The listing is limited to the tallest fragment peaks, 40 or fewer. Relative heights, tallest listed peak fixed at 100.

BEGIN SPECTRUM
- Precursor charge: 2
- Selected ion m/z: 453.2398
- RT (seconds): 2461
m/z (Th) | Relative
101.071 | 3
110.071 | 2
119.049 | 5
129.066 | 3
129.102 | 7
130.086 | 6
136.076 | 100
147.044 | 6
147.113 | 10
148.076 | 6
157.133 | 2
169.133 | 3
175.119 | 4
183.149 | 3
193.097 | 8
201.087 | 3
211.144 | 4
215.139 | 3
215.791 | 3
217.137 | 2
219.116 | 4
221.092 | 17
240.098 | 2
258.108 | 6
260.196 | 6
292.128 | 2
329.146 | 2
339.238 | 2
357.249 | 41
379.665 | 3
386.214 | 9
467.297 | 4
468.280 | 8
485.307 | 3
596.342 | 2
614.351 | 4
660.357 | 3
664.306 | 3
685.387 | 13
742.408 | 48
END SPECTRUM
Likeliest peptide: YGAEQPLK (confidence 0.99)
PTMs: none
Matched intensity: 84%
Backbone bonds with an ion: 7 of 7
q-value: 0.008
Observed mass: 904.465 Da
Specificity: one end was not made by the enzyme
Residues the ladder does not order: none
Assigned peaks: immonium Q 101.071, internal GA 129.066, y1-H2O 129.102, y1-NH3 130.086, immonium Y 136.076, y1 147.113, internal PL-CO 183.149, a2 193.097, internal AE 201.087, internal PL 211.144, b2 221.092, internal EQ-H2O 240.098, internal EQ 258.108, y2 260.196, b3 292.128, internal AEQ 329.146, y3-H2O 339.238, y3 357.249, y4-H2O 467.297, y4-NH3 468.280, y4 485.307, y5-H2O 596.342, y5 614.351, y6 685.387, y7 742.408

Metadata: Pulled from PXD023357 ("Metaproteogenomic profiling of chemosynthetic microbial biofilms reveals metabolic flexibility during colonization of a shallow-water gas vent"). Digestion of the proteins employed trypsin.